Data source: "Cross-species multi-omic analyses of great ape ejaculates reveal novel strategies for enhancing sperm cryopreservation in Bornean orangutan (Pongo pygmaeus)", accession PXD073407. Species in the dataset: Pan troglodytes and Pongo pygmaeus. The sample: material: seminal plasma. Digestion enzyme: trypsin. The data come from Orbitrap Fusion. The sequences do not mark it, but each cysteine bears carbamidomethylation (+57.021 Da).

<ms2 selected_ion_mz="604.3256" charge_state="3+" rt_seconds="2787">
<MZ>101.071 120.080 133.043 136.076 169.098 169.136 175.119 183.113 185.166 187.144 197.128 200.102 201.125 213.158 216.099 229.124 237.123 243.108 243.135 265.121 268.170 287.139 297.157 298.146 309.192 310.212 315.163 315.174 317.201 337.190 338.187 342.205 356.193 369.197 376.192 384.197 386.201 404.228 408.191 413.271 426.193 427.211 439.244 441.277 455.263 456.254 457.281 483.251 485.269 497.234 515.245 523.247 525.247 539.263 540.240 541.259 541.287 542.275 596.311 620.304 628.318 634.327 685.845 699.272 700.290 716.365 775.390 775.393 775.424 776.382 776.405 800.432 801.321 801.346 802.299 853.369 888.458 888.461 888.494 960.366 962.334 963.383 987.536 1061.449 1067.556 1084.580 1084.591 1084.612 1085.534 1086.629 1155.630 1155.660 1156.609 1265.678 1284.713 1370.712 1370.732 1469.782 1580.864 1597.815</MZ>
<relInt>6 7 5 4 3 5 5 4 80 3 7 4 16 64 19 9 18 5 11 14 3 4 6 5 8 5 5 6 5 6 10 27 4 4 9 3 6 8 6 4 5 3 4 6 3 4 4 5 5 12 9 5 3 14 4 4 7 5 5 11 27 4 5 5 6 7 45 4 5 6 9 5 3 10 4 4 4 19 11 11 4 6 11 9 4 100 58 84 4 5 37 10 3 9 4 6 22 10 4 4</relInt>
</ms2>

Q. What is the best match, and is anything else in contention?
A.
#1 VLEVSQAPVIFSHSAAR, probability 0.99

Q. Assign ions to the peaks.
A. y1 175.119 | y4 404.228 | y5 541.287 | y6 628.318 | y7 775.390 | y8 888.461 | y9 987.536 | y10 1084.591 | y11 1155.630 | y13 1370.712 | y14 1469.782 | b2 213.158 | b3 342.205 | b4 441.277 | y9-18^2 485.269 | y10-17 1067.556 | y12-18 1265.678 | a2 185.166 | internal-QAP 297.157 | internal-PVI 310.212 | internal-PVIF 457.281 | imm Q 101.071 | imm F 120.080

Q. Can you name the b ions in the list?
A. b2, b3 and b4.